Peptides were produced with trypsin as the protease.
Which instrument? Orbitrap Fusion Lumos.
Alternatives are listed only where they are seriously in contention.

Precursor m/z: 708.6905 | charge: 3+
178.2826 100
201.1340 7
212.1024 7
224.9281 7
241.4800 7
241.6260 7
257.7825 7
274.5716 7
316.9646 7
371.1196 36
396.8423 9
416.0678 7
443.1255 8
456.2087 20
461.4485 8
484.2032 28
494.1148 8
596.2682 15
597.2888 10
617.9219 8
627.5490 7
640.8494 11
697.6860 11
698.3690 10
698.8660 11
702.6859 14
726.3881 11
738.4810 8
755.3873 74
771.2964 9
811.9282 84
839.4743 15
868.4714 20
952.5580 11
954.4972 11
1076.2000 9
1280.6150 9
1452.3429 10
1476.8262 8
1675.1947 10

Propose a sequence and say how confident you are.
ESGDLINDAQELISNHLQK (very high)

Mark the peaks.
726.3881 [y6+], 839.4743 [y7+], 952.5580 [y8+], 640.8494 [y11++], 698.3690 [y12++], 755.3873 [y13++], 811.9282 [y14++], 868.4714 [y15++], 954.4972 [y17++], 371.1196 [b4-H2O+], 484.2032 [b5-H2O+], 597.2888 [b6-H2O+], 702.6859 [precursor-H2O+++], 698.8660 [y12++ iso1]

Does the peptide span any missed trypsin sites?
No.

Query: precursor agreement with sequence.
Since the calculated m/z is 708.6904, the error works out to +0.1 ppm.